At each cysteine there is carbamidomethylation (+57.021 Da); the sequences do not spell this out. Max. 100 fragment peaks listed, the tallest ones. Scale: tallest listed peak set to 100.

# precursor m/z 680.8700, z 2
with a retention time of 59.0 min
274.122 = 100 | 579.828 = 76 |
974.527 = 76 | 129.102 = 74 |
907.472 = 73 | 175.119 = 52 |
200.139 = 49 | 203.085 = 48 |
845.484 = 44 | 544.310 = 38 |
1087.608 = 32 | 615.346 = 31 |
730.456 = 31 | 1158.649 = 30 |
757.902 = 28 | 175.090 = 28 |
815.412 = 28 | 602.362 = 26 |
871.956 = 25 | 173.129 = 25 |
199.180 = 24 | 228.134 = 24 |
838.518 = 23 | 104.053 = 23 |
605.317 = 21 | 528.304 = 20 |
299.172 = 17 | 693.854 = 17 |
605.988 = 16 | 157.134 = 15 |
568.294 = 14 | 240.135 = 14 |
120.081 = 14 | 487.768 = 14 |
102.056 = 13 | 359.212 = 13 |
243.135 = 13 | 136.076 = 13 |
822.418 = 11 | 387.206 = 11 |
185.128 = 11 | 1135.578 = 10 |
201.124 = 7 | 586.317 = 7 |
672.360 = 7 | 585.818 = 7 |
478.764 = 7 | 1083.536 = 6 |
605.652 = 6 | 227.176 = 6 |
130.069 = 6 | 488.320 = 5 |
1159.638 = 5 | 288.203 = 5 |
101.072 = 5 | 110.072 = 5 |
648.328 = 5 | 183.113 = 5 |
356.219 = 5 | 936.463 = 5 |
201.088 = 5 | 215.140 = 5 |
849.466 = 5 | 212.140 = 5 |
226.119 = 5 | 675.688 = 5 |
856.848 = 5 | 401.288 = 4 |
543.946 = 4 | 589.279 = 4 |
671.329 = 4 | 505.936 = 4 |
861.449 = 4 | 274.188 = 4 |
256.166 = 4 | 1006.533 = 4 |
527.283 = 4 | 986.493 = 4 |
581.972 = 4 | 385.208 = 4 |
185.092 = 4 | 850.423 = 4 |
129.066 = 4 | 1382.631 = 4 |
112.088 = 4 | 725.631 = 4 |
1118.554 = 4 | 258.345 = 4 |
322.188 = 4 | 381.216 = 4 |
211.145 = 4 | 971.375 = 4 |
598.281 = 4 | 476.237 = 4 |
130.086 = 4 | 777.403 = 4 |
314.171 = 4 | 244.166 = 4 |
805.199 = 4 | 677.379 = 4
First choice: MAALEDKNSLLR
Assignment confidence: 99%
Competing matches: none close
Monoisotopic mass: 1359.7180 Da
Precursor mass error: +5.4 ppm
Matched intensity: 55%
Bond coverage: 11 of 11
Neutral mass: 1359.725 Da
Annotated peaks:
274.122	b3
579.828	y10^2
974.527	y8
175.119	y1
203.085	b2
845.484	y7
544.310	y9^2
1087.608	y9
615.346	y11^2
730.456	y6
1158.649	y10
175.090	a2
602.362	y5
173.129	int SL-CO
199.180	int LL-CO
104.053	Imm-M
157.134	int AL-CO
487.768	y8^2
102.056	Imm-E
359.212	a4
243.135	int LE
387.206	b4
185.128	int AL
201.124	int SL
672.360	precursor-NH3^2
478.764	y8-H2O^2
227.176	int LL
488.320	y4
288.203	y2
183.113	int SL-H2O
215.140	int LE-CO
401.288	y3
256.166	int AAL
385.208	int AALE
112.088	Imm-R-NH3
314.171	int ALE

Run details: The material is from Homo sapiens. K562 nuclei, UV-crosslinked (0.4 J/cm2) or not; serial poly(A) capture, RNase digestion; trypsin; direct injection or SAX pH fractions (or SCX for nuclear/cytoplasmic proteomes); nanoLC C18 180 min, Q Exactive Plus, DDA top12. The sample: strain: K562; material: cytoplasmic fraction; extract: total protein; method: nanoLC-MS/MS Q Exactive Plus, data-dependent. Protease: trypsin. For these spectra the fragmentation method was HCD.